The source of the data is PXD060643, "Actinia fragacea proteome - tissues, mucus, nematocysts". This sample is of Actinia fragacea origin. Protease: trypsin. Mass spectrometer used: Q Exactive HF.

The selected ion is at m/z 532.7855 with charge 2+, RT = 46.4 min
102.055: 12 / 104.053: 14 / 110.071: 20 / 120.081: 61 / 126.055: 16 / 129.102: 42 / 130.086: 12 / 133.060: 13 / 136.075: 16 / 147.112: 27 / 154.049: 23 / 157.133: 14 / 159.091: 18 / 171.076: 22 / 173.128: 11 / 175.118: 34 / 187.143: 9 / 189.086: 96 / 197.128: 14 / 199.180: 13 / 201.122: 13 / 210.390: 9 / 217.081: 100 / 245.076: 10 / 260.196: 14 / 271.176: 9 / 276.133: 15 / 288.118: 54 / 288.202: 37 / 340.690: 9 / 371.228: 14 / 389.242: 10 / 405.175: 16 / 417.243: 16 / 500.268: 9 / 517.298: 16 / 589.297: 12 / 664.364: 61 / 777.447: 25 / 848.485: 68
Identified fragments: 147.11 [y1 +K], 260.20 [y2 +L], 389.24 [y3 +E], 517.30 [y4 +Q], 664.36 [y5 +F], 777.45 [y6 +L], 848.49 [y7 +A], 217.08 [b2 +SE], 288.12 [b3 +A], 129.10 [y1-H2O], 130.09 [y1-NH3], 371.23 [y3-H2O], 500.27 [y4-NH3], 189.09 [a2], 276.13 [FQ internal], 405.18 [FQE internal], 102.06 [immonium E], 120.08 [immonium F]
Peptide: SEALFQELK (prob. 99%)
Theoretical neutral mass: 1063.5550 Da | Explained intensity: 65% | Bonds covered: 7 of 8 | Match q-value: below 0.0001 | Observed mass: 1063.556 Da | Order not shown by the fragments: S1-E2